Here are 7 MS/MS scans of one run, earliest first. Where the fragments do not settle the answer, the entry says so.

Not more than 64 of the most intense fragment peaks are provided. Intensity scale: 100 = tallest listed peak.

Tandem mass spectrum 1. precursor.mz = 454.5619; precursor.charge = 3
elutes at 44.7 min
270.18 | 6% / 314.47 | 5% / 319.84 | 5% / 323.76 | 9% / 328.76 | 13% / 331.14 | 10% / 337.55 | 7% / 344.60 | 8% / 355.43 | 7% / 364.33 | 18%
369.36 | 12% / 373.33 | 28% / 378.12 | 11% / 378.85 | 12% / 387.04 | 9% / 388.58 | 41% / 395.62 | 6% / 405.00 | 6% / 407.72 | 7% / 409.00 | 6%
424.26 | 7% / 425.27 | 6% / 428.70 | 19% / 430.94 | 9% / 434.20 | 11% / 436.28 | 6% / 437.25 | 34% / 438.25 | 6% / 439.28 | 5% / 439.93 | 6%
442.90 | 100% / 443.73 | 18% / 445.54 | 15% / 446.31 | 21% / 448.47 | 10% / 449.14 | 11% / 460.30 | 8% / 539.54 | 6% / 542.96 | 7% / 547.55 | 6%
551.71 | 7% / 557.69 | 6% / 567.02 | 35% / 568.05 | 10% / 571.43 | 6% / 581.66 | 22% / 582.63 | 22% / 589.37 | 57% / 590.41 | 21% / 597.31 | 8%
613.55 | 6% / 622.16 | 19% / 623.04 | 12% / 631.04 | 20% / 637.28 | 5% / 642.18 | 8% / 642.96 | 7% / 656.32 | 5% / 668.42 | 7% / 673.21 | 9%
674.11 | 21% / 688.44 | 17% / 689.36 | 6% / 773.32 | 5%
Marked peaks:
y3: 331.14
y4: 460.30
y5: 589.37
y6: 688.44
y7++: 388.58
y9++: 567.02
y10++: 631.04
b3: 424.26
b6: 773.32
b7-H2O++: 442.90
y5 13C: 590.41
y6 13C: 689.36
Peptide: TQH(cam)YSVEEAIK
Confidence in the match: likely
Other possibilities: (cam)-TQHYSVEEAIK, long shot
Protein: Large ribosomal subunit protein uL1 (rplA, A6QEJ0)

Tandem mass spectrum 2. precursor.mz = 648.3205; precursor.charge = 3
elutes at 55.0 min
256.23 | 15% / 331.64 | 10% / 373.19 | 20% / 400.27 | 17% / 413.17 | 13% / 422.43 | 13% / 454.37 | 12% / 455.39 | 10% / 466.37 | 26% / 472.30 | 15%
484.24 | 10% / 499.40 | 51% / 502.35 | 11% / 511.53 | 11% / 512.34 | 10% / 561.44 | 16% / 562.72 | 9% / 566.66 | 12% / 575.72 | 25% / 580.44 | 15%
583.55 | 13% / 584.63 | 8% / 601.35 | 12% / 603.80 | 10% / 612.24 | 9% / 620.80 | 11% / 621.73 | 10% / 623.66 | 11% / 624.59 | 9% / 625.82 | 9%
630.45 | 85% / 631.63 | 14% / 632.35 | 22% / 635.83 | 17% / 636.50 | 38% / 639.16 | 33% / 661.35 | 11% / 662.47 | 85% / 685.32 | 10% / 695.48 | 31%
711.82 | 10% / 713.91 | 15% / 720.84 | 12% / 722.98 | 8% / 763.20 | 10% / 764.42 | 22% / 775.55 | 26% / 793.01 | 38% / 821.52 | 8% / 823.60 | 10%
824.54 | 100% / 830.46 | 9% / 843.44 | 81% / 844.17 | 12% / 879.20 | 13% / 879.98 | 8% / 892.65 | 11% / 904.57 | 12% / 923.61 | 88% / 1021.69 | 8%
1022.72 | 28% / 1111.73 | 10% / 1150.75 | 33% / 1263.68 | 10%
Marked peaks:
y3: 400.27
y4: 499.40
y5: 662.47
y6: 775.55
y7: 904.57
y10++: 620.80
y12++: 720.84
y14++: 793.01
y15++: 843.44
b6: 632.35
b13++: 722.98
b7-H2O: 685.32
b8-H2O: 821.52
b10-H2O++: 511.53
b12-H2O: 1263.68
b13-H2O++: 713.91
Peptide: EQTGSEAK(+8)AEEIYVNTR(+10)
Confidence in the match: near certain
Other possibilities: none
Protein: L-lactate dehydrogenase 2 (ldh2, A6QK89)

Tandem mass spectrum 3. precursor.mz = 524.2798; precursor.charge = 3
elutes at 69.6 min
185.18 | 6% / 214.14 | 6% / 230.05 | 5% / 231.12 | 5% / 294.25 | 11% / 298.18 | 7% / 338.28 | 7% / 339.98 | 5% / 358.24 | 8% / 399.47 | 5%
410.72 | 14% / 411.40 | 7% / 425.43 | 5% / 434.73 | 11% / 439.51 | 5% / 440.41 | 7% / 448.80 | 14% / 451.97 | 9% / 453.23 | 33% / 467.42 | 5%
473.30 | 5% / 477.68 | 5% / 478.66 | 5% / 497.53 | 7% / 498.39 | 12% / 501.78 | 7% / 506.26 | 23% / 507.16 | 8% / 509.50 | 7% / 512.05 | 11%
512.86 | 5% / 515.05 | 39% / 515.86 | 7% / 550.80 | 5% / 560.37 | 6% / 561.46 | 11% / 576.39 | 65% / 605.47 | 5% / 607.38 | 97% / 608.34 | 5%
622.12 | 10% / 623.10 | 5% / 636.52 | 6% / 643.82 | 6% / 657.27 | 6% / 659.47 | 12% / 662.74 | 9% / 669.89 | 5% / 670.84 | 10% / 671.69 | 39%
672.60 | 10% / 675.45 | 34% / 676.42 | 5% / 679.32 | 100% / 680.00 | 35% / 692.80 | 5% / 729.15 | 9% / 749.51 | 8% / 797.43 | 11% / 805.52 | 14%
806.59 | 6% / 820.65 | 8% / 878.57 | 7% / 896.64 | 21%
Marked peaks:
y5: 576.39
y6: 675.45
y8++: 451.97
y9++: 509.50
y11++: 607.38
y12++: 671.69
b2: 230.05
b3: 358.24
b7: 797.43
b8: 896.64
b8++: 448.80
b9++: 498.39
y6 13C: 676.42
Peptide: (cam)-DGQPVDKVVGFQPK
Confidence in the match: long shot
Other possibilities: D(cam)GQPVDKVVGFQPK, long shot

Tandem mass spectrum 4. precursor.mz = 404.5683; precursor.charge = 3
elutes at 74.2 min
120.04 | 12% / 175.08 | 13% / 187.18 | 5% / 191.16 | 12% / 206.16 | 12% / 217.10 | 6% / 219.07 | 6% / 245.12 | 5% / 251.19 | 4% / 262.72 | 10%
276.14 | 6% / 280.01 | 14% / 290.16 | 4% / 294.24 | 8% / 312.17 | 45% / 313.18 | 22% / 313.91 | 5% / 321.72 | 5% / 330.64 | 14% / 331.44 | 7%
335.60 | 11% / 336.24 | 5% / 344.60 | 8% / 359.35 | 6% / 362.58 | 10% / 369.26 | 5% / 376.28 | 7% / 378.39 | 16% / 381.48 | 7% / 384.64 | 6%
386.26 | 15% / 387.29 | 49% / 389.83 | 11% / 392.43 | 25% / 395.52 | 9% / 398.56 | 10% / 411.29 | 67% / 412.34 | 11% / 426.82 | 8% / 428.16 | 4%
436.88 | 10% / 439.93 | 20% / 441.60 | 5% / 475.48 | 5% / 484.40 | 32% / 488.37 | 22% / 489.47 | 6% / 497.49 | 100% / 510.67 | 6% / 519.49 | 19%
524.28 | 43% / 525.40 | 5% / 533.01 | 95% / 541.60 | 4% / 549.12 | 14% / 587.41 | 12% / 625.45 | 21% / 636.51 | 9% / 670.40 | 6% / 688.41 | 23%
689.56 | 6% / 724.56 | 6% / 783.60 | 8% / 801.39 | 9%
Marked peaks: none made
Peptide: unidentified

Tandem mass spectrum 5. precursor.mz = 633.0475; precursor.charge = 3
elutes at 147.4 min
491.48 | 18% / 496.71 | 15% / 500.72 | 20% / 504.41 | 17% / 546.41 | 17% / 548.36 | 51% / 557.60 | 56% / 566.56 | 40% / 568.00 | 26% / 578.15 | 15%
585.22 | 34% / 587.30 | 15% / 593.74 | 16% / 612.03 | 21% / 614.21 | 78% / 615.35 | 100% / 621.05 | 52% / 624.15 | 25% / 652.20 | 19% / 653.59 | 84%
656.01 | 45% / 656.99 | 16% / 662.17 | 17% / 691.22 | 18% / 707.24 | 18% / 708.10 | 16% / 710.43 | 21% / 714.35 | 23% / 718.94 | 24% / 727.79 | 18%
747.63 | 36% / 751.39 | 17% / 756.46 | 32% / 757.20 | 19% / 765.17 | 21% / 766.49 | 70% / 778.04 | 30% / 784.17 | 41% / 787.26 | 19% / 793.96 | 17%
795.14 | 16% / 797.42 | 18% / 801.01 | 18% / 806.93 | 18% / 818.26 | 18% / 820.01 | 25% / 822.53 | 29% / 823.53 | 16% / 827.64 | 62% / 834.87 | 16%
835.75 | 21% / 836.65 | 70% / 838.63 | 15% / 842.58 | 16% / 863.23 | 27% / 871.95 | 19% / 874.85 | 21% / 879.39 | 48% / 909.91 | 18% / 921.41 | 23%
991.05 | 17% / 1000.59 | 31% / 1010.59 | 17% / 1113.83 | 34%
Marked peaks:
y6: 653.59
y7: 766.49
y8: 879.39
b15++: 787.26
b16++: 836.65
b17++: 871.95
y5-H2O: 548.36
b11-H2O++: 557.60
b16-H2O++: 827.64
b11++ or y5: 566.56
Peptide: AYTAQIAVLSILSQIVAK(+8)
Confidence in the match: toss-up
Other possibilities: none

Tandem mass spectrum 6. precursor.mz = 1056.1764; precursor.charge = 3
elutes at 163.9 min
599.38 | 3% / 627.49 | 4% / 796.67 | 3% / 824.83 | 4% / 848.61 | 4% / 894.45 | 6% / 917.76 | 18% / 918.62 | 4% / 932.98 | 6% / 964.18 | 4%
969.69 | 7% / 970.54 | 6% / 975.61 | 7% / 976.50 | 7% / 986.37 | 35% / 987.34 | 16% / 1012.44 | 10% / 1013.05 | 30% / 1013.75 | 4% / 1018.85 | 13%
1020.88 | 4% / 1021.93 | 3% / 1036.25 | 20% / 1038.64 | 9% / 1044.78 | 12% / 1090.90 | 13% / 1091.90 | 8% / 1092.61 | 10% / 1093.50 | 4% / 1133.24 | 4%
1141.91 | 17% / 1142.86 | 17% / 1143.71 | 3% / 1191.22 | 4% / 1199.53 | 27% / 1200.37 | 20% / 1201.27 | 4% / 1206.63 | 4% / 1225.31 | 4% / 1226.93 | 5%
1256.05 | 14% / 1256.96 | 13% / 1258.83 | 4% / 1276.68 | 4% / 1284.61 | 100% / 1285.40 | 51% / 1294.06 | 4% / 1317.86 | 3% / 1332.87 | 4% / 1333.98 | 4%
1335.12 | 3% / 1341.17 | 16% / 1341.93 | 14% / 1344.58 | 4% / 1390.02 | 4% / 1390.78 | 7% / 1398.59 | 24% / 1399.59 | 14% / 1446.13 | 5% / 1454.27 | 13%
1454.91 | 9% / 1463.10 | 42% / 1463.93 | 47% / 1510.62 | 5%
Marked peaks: none made
Peptide: no reliable match

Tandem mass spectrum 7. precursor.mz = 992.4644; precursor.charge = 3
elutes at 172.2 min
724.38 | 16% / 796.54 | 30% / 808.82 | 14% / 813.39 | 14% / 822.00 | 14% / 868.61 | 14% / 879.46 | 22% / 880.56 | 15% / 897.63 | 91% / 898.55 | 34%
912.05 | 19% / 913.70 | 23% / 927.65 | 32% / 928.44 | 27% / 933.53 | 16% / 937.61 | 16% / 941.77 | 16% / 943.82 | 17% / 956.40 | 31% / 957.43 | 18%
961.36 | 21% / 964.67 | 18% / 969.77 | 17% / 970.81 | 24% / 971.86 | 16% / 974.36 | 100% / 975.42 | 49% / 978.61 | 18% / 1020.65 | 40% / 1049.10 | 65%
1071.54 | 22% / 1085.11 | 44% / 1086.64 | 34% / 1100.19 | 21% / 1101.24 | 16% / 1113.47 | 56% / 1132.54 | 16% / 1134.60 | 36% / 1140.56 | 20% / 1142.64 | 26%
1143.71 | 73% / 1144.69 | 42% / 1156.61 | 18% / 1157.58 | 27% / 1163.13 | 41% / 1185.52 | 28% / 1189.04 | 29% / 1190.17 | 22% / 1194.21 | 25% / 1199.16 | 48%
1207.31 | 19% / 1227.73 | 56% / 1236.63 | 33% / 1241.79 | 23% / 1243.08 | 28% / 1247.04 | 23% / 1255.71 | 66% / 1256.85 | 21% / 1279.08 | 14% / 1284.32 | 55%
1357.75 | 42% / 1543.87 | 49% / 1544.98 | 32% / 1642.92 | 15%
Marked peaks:
y6: 724.38
y10: 1142.64
y14++: 813.39
y16++: 927.65
y18++: 1020.65
y19++: 1085.11
y20++: 1134.60
y21++: 1199.16
y22++: 1255.71
y24++: 1357.75
b11: 1236.63
Peptide: (cam)-GFGFIEVEGENDVFVHFSAINQDGYK
Confidence in the match: long shot
Other possibilities: GFGFIEVEGENDVFVH(cam)FSAINQDGYK, long shot

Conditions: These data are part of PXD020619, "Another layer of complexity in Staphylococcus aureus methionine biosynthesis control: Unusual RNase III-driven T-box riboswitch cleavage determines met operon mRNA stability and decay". Sample species: Staphylococcus aureus subsp. aureus str. Newman. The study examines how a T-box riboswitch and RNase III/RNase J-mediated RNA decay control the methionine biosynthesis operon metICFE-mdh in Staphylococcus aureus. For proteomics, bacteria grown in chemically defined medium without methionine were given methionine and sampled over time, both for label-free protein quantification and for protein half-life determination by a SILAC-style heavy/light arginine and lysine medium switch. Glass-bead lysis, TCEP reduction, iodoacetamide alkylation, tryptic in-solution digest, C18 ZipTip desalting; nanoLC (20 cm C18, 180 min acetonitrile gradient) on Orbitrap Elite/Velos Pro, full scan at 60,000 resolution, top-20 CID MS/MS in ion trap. Enzyme: trypsin. Fragmentation: CID. MS2 resolution: low (0.5 m/z tolerance).